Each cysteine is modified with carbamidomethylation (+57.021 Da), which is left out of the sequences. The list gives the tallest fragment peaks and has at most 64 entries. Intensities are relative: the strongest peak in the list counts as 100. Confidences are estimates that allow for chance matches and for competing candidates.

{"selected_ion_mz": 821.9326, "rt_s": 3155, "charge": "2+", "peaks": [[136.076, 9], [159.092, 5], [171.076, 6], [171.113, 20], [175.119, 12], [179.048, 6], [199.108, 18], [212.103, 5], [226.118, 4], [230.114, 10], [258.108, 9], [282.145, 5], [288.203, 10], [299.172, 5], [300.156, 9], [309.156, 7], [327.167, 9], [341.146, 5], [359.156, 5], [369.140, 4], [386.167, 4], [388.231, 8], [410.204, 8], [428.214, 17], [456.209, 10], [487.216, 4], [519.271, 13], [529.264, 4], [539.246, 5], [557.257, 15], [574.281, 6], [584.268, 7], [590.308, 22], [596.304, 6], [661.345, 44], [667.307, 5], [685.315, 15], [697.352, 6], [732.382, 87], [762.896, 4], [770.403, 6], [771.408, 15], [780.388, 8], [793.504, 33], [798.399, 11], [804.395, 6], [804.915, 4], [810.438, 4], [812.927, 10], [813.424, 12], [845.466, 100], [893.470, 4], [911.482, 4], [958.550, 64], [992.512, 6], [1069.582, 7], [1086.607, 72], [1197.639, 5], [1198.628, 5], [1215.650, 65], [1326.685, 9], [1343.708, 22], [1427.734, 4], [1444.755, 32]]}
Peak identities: y1 = 175.119, y4 = 388.231, y5 = 519.271, y6 = 590.308, y7 = 661.345, y8 = 732.382, y9 = 845.466, y10 = 958.550, y11 = 1086.607, y12 = 1215.650, y13 = 1343.708, y14 = 1444.755, y15²⁺ = 771.408, b2 = 199.108, b3 = 300.156, b4 = 428.214, b5 = 557.257, b6 = 685.315, b7 = 798.399, b8 = 911.482, y11-NH3 = 1069.582, y12-H2O = 1197.639, y12-NH3 = 1198.628, y14-NH3 = 1427.734, y15-NH3²⁺ = 762.896, b3-H2O = 282.145, b4-H2O = 410.204, b5-H2O = 539.246, b6-H2O = 667.307, b7-H2O = 780.388, b8-H2O = 893.470, a2 = 171.113, a5 = 529.264, a7 = 770.403, p-H2O²⁺ = 812.927, p-NH3²⁺ = 813.424, TQ-H2O internal = 212.103, TQ internal = 230.114, QE internal = 258.108, PTQ-H2O internal = 309.156, PTQ internal = 327.167, TQE-H2O internal = 341.146, TQE internal = 359.156, QEQ internal = 386.167, PTQE internal = 456.209, TQEQ internal = 487.216, PTQEQ internal = 584.268, PTQEQL internal = 697.352
Candidate sequences: {"TPTQEQLLAAAMAAAR": 0.99}
PTMs: none
Formula: C69H119N21O23S
Theoretical neutral mass: 1641.8508 Da
Precursor mass error: -0.1 ppm
Share of listed intensity explained: 87%
Bonds covered: 13 of 15
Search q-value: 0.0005
Species: Homo sapiens
Neutral mass: 1641.851 Da

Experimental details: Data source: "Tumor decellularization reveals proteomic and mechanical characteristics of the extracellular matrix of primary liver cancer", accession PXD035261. Biological source: Homo sapiens. Protein digestion was performed with trypsin. Data were collected with HCD fragmentation on Orbitrap Fusion Lumos.